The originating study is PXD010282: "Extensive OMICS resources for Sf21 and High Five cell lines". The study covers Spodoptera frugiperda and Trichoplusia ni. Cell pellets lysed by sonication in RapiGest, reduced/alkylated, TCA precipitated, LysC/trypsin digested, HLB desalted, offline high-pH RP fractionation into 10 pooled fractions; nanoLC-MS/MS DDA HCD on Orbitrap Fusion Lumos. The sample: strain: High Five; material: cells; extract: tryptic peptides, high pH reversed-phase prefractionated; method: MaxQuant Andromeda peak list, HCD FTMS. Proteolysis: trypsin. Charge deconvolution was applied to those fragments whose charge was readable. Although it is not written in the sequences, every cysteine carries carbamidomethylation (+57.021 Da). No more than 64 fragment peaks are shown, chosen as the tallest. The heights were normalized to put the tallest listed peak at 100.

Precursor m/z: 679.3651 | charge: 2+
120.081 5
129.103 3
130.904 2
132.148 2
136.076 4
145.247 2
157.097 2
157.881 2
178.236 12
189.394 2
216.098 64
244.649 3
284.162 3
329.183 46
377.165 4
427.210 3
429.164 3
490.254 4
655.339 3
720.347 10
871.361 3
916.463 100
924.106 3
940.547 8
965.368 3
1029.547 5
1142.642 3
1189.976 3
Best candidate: TNLLPVTELDDK, 99%
Formula: C59H100N14O22
Precursor mass error: +1.5 ppm
Explained intensity: 78%
Bond coverage: 6 of 11
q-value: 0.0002
Observed mass: 1356.716 Da
Order taken from the database: T1-N2, P5-V6, T7-E8, D10-K12
Explained peaks: 377.17 [y3]; 490.25 [y4]; 720.35 [y6]; 916.46 [y8]; 1029.55 [y9]; 1142.64 [y10]; 216.10 [b2]; 329.18 [b3]; 129.10 [y1-H2O]